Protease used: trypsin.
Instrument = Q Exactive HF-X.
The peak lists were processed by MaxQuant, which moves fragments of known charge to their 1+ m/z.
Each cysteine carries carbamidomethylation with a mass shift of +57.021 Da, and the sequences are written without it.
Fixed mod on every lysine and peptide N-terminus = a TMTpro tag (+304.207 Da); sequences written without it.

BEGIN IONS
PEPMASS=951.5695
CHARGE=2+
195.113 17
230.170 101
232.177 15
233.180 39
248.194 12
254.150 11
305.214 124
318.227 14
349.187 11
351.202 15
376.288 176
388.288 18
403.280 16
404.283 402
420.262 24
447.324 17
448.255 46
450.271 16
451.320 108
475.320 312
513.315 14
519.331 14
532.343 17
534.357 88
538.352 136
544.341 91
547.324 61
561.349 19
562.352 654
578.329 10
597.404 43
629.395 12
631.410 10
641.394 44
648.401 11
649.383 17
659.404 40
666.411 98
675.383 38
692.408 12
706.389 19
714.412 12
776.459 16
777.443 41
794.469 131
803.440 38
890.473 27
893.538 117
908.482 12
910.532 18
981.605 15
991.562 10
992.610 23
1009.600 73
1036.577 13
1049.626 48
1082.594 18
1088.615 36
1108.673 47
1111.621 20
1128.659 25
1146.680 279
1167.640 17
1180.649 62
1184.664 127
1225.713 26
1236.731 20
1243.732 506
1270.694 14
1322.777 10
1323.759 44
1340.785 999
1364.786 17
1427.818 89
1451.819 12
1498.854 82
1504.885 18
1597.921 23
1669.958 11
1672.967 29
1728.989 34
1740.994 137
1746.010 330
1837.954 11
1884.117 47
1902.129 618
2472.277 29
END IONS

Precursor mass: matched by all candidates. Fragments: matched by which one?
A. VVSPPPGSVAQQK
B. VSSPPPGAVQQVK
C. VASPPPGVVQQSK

C
Tally of matched b and y ions: 5 for A, 4 for B and 23 for C.

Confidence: 99%
Marked peaks: 195.113 int PP; 254.150 int PGV; 305.214 tag ion; 349.187 int PPPG; 351.202 int PPGV; 376.288 a1; 404.283 b1; 447.324 a2; 448.255 int PPPGV; 450.271 int PPGVV; 451.320 y1; 475.320 b2; 534.357 a3; 538.352 y2; 544.341 b3-H2O; 547.324 int PPPGVV; 562.352 b3; 578.329 int PPGVVQ; 631.410 a4; 641.394 b4-H2O; 648.401 y3-H2O; 649.383 y3-NH3; 659.404 b4; 666.411 y3; 714.412 y11++; 776.459 y4-H2O; 777.443 y4-NH3; 794.469 y4; 893.538 y5; 910.532 b7; 981.605 a8; 992.610 y6; 1009.600 b8; 1049.626 y7; 1108.673 b9; 1128.659 y8-H2O; 1146.680 y8; 1225.713 y9-H2O; 1236.731 b10; 1243.732 y9; 1322.777 y10-H2O; 1323.759 y10-NH3; 1340.785 y10; 1364.786 b11; 1427.818 y11; 1451.819 b12; 1498.854 y12; 1902.129 precursor